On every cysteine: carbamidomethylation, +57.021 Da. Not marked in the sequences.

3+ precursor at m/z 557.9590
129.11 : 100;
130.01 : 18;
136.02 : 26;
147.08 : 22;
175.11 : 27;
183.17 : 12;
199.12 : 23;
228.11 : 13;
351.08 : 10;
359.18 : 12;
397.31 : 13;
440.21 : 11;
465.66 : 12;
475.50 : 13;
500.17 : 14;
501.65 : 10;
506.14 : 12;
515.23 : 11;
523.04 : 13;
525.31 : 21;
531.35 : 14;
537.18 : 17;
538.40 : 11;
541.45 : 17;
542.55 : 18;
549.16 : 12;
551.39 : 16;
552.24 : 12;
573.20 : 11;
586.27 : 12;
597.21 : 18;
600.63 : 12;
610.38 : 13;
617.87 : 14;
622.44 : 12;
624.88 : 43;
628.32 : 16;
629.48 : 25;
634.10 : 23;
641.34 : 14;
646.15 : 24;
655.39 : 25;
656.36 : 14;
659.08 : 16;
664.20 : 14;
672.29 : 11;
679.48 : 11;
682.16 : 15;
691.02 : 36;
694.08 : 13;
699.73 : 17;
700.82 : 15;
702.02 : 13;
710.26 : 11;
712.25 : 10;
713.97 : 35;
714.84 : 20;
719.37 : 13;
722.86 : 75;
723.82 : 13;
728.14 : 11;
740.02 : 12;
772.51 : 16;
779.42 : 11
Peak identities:
mz,ion
175.11,y1
531.35,y4
646.15,y5
465.66,y7++
523.04,y8++
573.20,y9++
722.86,y11++
772.51,y12++
228.11,b2
440.21,b7++
713.97,y11-H2O++
628.32,b5 or y5-H2O
Candidates:
* KVWLTNHM[Oxidation]DEVKR (99%)
PTMs: oxidation on M8 | Monoisotopic mass: 1670.8563 Da | Bonds covered: 9 of 12 | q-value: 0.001 | From protein: DNA topoisomerase 2 (Top2, P15348) | Protein positions: 642-654 | Species: Drosophila melanogaster | Neutral mass: 1670.855 Da

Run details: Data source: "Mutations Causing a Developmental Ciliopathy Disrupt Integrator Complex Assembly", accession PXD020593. Organisms in this study: Drosophila melanogaster and Homo sapiens. Sample details: strain: S2. Protein cleavage by trypsin. Instrument of acquisition: Orbitrap Fusion. Fragments were measured at unit resolution, so match them within 0.5 m/z.